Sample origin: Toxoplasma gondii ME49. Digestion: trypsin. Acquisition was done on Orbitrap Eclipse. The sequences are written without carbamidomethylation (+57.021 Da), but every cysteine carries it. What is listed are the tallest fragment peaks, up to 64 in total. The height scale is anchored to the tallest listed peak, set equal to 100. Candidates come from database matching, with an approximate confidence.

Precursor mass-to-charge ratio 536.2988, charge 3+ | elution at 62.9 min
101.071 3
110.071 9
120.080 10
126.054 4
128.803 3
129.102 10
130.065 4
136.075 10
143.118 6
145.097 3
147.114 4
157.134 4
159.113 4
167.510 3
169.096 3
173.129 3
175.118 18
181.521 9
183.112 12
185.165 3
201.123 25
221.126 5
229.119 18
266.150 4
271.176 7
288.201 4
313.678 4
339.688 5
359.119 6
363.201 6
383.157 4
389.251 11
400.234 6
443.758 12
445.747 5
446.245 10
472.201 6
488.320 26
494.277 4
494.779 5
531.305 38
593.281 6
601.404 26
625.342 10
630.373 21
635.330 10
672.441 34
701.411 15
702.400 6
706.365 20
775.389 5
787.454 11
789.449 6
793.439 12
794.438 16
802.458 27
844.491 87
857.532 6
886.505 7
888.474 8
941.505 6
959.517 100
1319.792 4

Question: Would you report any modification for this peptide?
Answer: No, none.

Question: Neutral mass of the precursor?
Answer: Take the m/z, subtract 1.00728, multiply what remains by 3, and you get 1605.875 Da.

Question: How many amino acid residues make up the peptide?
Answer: 15 amino acid residues.

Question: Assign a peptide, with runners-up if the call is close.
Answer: INAHAQAVTAVGWLR
Match probability: 99%

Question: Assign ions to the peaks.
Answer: imm Q (101.071), imm H (110.071), y1 (175.118), a3 (271.176), y2 (288.201), y4 (531.305), y5 (630.373), b6 (635.330), y6 (701.411), b7 (706.365), y7 (802.458), b9-H2O (888.474)
Likely co-fragmented peptide: IDGDALVTLR, charge 2, m/z 536.80; its peaks: b2 (229.119), y3 (389.251), b5 (472.201), y4 (488.320), y5 (601.404), y6 (672.441), y8 (844.491), y9 (959.517)